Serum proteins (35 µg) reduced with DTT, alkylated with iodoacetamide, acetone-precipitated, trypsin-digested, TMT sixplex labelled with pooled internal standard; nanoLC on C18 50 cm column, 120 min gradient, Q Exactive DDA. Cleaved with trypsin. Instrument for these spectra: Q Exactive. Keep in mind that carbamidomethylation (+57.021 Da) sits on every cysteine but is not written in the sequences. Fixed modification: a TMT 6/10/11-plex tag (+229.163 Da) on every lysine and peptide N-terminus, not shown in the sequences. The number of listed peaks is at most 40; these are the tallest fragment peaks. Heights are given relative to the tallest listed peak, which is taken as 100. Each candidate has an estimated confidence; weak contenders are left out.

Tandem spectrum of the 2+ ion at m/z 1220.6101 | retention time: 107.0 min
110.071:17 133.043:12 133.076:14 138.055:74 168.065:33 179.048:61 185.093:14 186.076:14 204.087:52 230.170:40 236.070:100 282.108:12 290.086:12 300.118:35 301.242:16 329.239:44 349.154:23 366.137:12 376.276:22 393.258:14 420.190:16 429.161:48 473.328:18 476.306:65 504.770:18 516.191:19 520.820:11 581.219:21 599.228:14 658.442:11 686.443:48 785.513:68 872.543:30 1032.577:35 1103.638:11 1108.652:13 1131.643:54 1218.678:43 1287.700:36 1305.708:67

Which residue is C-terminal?
Cysteine, i.e. C.

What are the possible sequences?
VFPLVSCVSSPSDESTVALGC [0.90]

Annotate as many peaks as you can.
| m/z | ion |
|---|---|
| 133.043 | C(cam) immonium |
| 179.048 | y(1) |
| 185.093 | int SP |
| 230.170 | whole tag |
| 236.070 | y(2) |
| 282.108 | int PSD-H2O |
| 300.118 | int PSD |
| 301.242 | a(1) |
| 329.239 | b(1) |
| 349.154 | y(3) |
| 420.190 | y(4) |
| 429.161 | int PSDE |
| 476.306 | b(2) |
| 516.191 | int PSDES |
| 686.443 | b(4) |
| 785.513 | b(5) |
| 872.543 | b(6) |
| 1032.577 | b(7) |
| 1131.643 | b(8) |
| 1218.678 | b(9) |
| 1287.700 | b(10)-H2O |
| 1305.708 | b(10) |